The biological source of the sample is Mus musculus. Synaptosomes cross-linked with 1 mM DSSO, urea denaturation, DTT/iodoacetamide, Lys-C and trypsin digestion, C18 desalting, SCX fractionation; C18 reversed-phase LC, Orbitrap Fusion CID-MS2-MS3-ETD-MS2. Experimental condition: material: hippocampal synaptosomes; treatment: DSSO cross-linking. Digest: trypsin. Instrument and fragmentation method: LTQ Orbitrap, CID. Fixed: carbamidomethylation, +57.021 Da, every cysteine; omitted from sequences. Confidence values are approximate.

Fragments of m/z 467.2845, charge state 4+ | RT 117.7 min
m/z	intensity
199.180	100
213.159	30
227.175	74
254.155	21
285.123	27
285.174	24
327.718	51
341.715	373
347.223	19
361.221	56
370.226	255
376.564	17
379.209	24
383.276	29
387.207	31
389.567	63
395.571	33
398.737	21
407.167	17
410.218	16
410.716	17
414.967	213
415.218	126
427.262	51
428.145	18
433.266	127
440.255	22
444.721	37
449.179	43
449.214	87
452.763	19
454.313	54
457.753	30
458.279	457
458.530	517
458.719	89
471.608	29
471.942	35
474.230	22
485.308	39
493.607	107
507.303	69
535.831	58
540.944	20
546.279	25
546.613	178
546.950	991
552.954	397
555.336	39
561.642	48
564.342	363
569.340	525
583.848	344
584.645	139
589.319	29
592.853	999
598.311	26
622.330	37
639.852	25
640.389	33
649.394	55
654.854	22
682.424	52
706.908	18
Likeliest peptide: RLLADLGGTELLTPLRK [good]
Calculated monoisotopic mass: 1865.1098 Da
Explained intensity: 48%
Bonds covered: 7 of 16
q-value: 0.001
Protein's organism: Mus musculus
Fragment assignments:
199.180	100	internal-LL-CO
213.159	30	?
227.175	74	internal-LL
254.155	21	?
285.123	27	?
285.174	24	b5^2
327.718	51	?
341.715	373	b6^2
347.223	19	?
361.221	56	b7-H2O^2
370.226	255	b7^2
376.564	17	y10^3
379.209	24	?
383.276	29	b3
387.207	31	?
389.567	63	?
395.571	33	y11^3
398.737	21	b8^2
407.167	17	?
410.218	16	?
410.716	17	?
414.967	213	?
415.218	126	?
427.262	51	?
428.145	18	?
433.266	127	y12^3
440.255	22	b9-H2O^2
444.721	37	?
449.179	43	?
449.214	87	?
452.763	19	?
454.313	54	b4
457.753	30	?
458.279	457	?
458.530	517	?
458.719	89	?
471.608	29	y13^3
471.942	35	y13^3 iso1
474.230	22	?
485.308	39	y8^2
493.607	107	?
507.303	69	?
535.831	58	y9^2
540.944	20	?
546.279	25	?
546.613	178	?
546.950	991	?
552.954	397	?
555.336	39	y10-H2O^2
561.642	48	?
564.342	363	y10^2
569.340	525	b5
583.848	344	y11-H2O^2
584.645	139	?
589.319	29	?
592.853	999	y11^2
598.311	26	?
622.330	37	?
639.852	25	?
640.389	33	y12-H2O^2
649.394	55	y12^2
654.854	22	?
682.424	52	b6
706.908	18	y13^2